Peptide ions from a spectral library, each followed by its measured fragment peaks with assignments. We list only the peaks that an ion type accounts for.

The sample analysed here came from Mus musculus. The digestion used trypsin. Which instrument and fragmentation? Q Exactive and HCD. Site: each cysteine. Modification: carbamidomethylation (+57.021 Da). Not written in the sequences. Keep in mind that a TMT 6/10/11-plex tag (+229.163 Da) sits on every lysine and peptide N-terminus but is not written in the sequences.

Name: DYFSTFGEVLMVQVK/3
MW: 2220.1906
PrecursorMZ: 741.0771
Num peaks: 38
101.0721 6 immonium Q
102.0562 13 immonium E
104.0540 6 immonium M
120.0819 77 immonium F
136.0769 8 immonium Y
187.0728 17 internal GE
200.1409 4 internal VQ-CO
205.0985 7 internal FG
213.1613 3 internal VL
228.1360 8 internal VQ
230.1720 52 intact tag
286.1418 7 internal GEV
334.1422 8 internal FGE
345.1992 8 b1+
359.1771 5 internal MVQ
359.2526 4 y1-NH3+
376.2785 100 y1+
475.3477 50 y2+
480.2700 3 a2+
508.2645 11 b2+
585.3976 3 y3-H2O+
586.3806 17 y3-NH3+
603.4072 41 y3+
655.3334 17 b3+
702.4764 34 y4+
724.3538 9 b4-H2O+
815.4194 5 a5+
825.4038 26 b5-H2O+
833.5176 18 y5+
843.4148 35 b5+
946.6024 9 y6+
962.4868 6 a6+
972.4720 6 b6-H2O+
990.4846 21 b6+
1047.5057 22 b7+
1148.5535 10 a8+
1176.5494 59 b8+
1275.6193 19 b9+
Estimated probability: 90%

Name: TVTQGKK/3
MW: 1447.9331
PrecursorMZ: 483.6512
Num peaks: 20
101.0714 2 immonium Q
230.1703 100 intact tag
303.2230 9 a1+
331.2177 19 b1+
376.2754 20 y1+
395.7811 7 y3++
402.2911 6 a2+
430.2862 14 b2+
459.8099 7 y4++
477.6474 2 precursor-H2O+++
510.3336 13 y5++
513.3234 3 b3-H2O+
531.3340 6 b3+
537.3394 3 b6++
559.8689 12 y6++
631.3981 5 a4+
659.3916 5 b4+
716.4132 2 b5+
790.5545 6 y3+
1019.6600 3 y5+
Estimated probability: 99%

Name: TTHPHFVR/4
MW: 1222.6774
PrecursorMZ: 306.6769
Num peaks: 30
110.0718 100 immonium H
112.0875 2 immonium R-NH3
120.0812 44 immonium F
157.1084 1 y1-H2O+
158.0927 5 y1-NH3+
175.1193 24 y1+
207.1244 18 internal HP-CO
219.1496 7 internal FV-CO
230.1706 18 intact tag
235.1193 14 internal HP
247.1445 2 internal FV
257.1400 3 internal HF-CO
257.1611 4 y2-NH3+
274.1877 20 y2+
279.6614 15 y4++
285.1352 4 internal HF
303.2234 6 a1+
328.1877 2 y5++
331.2182 17 b1+
404.2302 2 y3-NH3+
404.2712 6 a2+
414.2556 8 b2-H2O+
421.2563 22 y3+
432.2661 12 b2+
541.2898 1 y4-NH3+
541.3305 4 a3+
551.3157 1 b3-H2O+
558.3156 9 y4+
569.3251 6 b3+
655.3681 4 y5+
Estimated probability: 99%

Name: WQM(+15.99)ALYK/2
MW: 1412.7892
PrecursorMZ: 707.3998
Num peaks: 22
101.0715 2 immonium Q
136.0758 7 immonium Y
159.0918 2 immonium W
230.1703 95 intact tag
376.2756 32 y1+
388.2546 17 a1+
416.2495 20 b1+
516.3135 9 a2+
539.3389 14 y2+
544.3087 15 b2+
627.3453 9 b3-CH4SO+
652.4232 10 y3+
675.4029 100 precursor-CH4SO++
691.3426 1 b3+
698.3808 13 b4-CH4SO+
723.4608 9 y4+
806.4982 14 y5-CH4SO+
811.4664 9 b5-CH4SO+
870.4971 1 y5+
934.5564 9 y6-CH4SO+
974.5308 4 b6-CH4SO+
1038.5298 1 b6+
Estimated probability: 99%

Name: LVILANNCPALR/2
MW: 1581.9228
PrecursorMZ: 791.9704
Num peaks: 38
112.0873 1 immonium R-NH3
133.0433 3 immonium C(cam)
141.1024 2 internal PA-CO
158.0925 5 y1-NH3+
169.0972 8 internal PA
175.1192 19 y1+
229.0933 1 internal NN
230.1704 100 intact tag
271.1765 5 y2-NH3+
282.1816 3 internal PAL
315.2595 28 a1+
326.2435 1 internal VIL
329.1278 3 internal CPA
342.2146 1 y3-NH3+
343.2544 45 b1+
389.1237 1 internal NNC
414.3282 5 a2+
439.2667 11 y4-NH3+
442.3229 32 b2+
456.2935 9 y4+
527.4128 3 a3+
555.4072 25 b3+
599.2957 2 y5-NH3+
616.3244 3 y5+
668.4908 17 b4+
713.3401 3 y6-NH3+
730.3723 2 y6+
739.5276 8 b5+
783.4568 3 precursor-NH3++
827.3813 3 y7-NH3+
844.4115 7 y7+
853.5717 15 b6+
915.4472 12 y8+
967.6113 3 b7+
1028.5312 19 y9+
1127.6431 3 b8+
1141.6145 18 y10+
1240.6838 19 y11+
Estimated probability: 99%

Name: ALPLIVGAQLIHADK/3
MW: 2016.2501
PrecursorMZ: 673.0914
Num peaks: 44
101.0715 18 immonium Q
110.0717 66 immonium H
157.0973 7 internal VG
181.1086 7 internal HA-CO
183.1495 5 internal LP-CO
200.1030 10 internal AQ
209.1035 13 internal HA
211.1442 13 internal LP
223.1557 3 internal IH-CO
228.1346 5 internal VGA
230.1704 98 intact tag
251.1500 10 internal IH
257.1244 13 internal GAQ
270.1816 5 internal IVG
273.2126 10 a1+
301.2075 37 b1+
313.1866 2 internal AQL
324.2284 10 internal LPL
350.2031 56 y4++
356.1928 7 internal VGAQ
370.2084 6 internal GAQL
376.2758 91 y1+
386.2963 13 a2+
414.2915 61 b2+
423.2961 3 internal PLIV
491.3029 42 y2+
511.3445 7 b3+
562.3401 86 y3+
596.4336 7 a4+
624.4283 94 b4+
640.8788 2 y10++
699.3979 70 y4+
709.5175 16 a5+
737.5122 100 b5+
812.4828 23 y5+
836.5811 31 b6+
893.6021 23 b7+
925.5679 9 y6+
964.6390 23 b8+
1036.5959 3 y7-NH3+
1092.6990 14 b9+
1181.6810 7 y9+
1205.7814 6 b10+
1280.7554 3 y10+
Estimated probability: 99%